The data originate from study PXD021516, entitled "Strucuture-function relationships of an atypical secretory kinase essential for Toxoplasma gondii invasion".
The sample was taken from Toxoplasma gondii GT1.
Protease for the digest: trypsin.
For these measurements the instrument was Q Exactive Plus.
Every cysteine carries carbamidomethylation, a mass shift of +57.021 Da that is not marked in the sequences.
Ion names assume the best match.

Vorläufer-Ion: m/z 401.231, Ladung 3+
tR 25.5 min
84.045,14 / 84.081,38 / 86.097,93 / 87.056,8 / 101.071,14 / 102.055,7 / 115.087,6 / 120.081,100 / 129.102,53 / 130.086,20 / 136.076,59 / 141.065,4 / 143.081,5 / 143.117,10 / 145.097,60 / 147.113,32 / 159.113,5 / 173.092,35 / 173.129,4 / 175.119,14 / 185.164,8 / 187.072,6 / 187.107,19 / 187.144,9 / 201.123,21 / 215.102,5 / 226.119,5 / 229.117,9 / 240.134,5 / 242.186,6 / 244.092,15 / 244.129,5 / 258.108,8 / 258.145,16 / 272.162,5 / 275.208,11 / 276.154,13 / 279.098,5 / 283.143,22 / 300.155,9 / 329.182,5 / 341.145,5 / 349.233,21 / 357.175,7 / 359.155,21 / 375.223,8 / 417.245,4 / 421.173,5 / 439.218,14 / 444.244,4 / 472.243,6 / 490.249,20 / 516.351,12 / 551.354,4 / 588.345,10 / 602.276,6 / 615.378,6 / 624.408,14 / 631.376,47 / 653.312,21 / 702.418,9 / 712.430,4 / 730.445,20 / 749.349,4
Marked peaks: 147.113 = y1, 275.208 = y2, 516.351 = y5, 631.376 = y6, 730.445 = y7, 173.092 = b2, 244.129 = b3, 359.155 = b4, 472.243 = b5, 129.102 = y1-H2O, 130.086 = y1-NH3, 226.119 = b3-H2O, 341.145 = b4-H2O, 145.097 = a2, 444.244 = a5, 244.092 = int(N[Deamidated]GA), 258.108 = int(AAD), 300.155 = int(ADI), 357.175 = int(N[Deamidated]GAL), 84.081 = immonium K-NH3, 86.097 = immonium L/I
What it could be:
  TAADIVN[Deamidated]GALKK (high, 99%)
Modified residues: deamidation on N7
Formula: C52H92N14O18
Monoisotopic mass: 1200.6714 Da
Share of listed intensity explained: 48%
Cleavages seen: 8 of 11
Protein's organism: Toxoplasma gondii